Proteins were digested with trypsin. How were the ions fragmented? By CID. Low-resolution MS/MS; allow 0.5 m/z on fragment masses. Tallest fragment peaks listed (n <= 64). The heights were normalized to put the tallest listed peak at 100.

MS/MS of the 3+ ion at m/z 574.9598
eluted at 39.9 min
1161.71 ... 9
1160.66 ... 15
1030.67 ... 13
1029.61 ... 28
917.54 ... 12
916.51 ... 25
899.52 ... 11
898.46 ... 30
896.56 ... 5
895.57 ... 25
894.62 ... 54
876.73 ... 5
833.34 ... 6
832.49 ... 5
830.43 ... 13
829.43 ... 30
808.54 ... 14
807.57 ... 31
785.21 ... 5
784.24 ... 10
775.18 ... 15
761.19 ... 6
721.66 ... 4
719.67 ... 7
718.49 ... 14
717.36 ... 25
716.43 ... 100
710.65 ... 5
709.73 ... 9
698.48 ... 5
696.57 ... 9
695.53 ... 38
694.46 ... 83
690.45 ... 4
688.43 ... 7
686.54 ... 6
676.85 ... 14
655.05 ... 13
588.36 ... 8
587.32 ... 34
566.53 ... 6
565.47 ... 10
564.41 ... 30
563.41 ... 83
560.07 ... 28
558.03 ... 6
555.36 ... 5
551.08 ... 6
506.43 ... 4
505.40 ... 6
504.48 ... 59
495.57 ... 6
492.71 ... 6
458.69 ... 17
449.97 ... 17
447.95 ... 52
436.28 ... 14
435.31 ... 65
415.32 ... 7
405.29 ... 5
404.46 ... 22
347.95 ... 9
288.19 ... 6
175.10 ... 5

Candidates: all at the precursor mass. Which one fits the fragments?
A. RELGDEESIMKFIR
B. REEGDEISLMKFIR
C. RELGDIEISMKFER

Result: B, REEGDEISLMKFIR.

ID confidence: high, 99%
Peaks accounted for: 175.10: y1, 288.19: y2, 435.31: y3, 563.41: y4, 694.46: y5, 347.95: y5^2, 807.57: y6, 404.46: y6^2, 894.62: y7, 447.95: y7^2, 504.48: y8^2, 655.05: y11^2, 784.24: y13^2, 587.32: b5, 716.43: b6, 829.43: b7, 916.51: b8, 458.69: b8^2, 1029.61: b9, 1160.66: b10, 495.57: y8-18^2, 560.07: y9-18^2, 898.46: b8-18, 449.97: b8-18^2, 688.43: a6, 775.18: b13^2 or y13-18^2, 436.28: y3 isotope, 564.41: y4 isotope, 588.36: b5 isotope, 695.53: y5 isotope, 717.36: b6 isotope, 808.54: y6 isotope, 830.43: b7 isotope, 895.57: y7 isotope, 899.52: b8-18 isotope, 917.54: b8 isotope, 1030.67: b9 isotope, 1161.71: b10 isotope